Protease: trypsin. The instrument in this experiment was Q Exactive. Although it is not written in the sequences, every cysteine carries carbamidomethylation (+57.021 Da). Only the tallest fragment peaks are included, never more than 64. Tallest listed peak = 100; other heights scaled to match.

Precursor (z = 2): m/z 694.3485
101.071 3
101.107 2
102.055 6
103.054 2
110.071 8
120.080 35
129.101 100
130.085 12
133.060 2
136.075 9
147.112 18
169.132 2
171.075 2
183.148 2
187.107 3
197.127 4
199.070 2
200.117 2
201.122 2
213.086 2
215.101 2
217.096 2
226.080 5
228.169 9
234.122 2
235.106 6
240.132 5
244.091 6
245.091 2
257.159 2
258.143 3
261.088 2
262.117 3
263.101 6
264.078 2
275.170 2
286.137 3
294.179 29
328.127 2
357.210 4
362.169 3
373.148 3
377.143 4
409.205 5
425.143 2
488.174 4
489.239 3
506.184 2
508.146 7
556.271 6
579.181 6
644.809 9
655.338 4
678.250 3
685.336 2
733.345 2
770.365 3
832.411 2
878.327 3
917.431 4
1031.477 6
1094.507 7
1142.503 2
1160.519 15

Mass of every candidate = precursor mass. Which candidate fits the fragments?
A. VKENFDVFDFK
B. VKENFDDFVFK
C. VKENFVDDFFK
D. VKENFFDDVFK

(A)

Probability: 99%
Explained peaks: y1 (147.11), y2 (294.18), y3 (409.21), y4 (556.27), y5 (655.34), y6 (770.37), y7 (917.43), y8 (1031.48), y9 (1160.52), y10 2+ (644.81), b2 (228.17), b3 (357.21), b6 (733.35), b7 (832.41), b9 (1094.51), y1-H2O (129.10), y1-NH3 (130.09), y9-H2O (1142.50), precursor-H2O 2+ (685.34), internal DV-CO (187.11), internal DV (215.10), internal EN-H2O (226.08), internal NF-CO (234.12), internal FD-CO (235.11), internal KE-H2O (240.13), internal EN (244.09), internal KE (258.14), internal NF (262.12), internal FD (263.10), internal FDV (362.17), internal NFD (377.14), internal ENFD (506.18), imm(K) (101.11), imm(E) (102.06), imm(F) (120.08)